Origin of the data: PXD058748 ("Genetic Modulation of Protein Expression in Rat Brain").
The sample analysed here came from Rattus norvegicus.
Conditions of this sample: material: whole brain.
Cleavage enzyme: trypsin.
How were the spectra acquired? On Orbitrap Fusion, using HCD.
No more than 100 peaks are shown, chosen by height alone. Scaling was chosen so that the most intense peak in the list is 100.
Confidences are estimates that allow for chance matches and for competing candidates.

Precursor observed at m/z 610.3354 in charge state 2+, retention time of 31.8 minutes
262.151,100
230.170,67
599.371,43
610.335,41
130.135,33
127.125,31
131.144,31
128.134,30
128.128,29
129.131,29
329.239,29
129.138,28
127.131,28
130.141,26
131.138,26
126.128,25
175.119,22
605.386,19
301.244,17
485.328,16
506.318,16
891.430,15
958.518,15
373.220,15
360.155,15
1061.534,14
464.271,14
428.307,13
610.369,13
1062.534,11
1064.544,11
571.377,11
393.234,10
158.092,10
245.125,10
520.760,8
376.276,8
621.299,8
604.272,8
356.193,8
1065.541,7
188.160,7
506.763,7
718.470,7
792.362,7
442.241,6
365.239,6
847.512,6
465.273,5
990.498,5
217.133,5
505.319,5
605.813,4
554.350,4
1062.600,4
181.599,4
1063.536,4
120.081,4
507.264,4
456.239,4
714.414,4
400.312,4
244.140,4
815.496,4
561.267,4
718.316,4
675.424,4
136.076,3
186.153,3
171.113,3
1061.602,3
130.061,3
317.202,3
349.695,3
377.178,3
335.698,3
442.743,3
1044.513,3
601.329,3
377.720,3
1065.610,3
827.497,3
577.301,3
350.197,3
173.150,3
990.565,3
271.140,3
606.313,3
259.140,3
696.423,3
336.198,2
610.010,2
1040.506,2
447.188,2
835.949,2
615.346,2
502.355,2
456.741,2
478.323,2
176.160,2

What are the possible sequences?
[TMT6plex]-VVGNPFDSR
Confidence in the match: very strong

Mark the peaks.
262.151 [y2], 230.170 [tag ion], 599.371 [b4], 610.335 [p^2+], 130.135 [tag reporter], 127.125 [tag reporter], 131.144 [tag reporter], 128.134 [tag reporter], 128.128 [tag reporter], 129.131 [tag reporter], 329.239 [b1], 129.138 [tag reporter], 127.131 [tag reporter], 130.141 [tag reporter], 131.138 [tag reporter], 126.128 [tag reporter], 175.119 [y1], 301.244 [a1], 485.328 [b3], 891.430 [y8], 958.518 [b7], 360.155 [y3-NH3], 428.307 [b2], 571.377 [a4], 158.092 [y1-NH3], 245.125 [y2-NH3], 621.299 [y5], 604.272 [y5-NH3], 792.362 [y7], 120.081 [imm. F], 400.312 [a2], 244.140 [y2-H2O], 718.316 [y6-NH3], 377.178 [y3], 601.329 [p-H2O^2+], 271.140 [internal VGN], 696.423 [b5], 447.188 [internal PFDS]

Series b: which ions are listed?
b1, b2, b3, b4, b5 and b7.

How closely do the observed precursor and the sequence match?
The theoretical value, m/z 610.3353, yields a relative error of +0.2 ppm.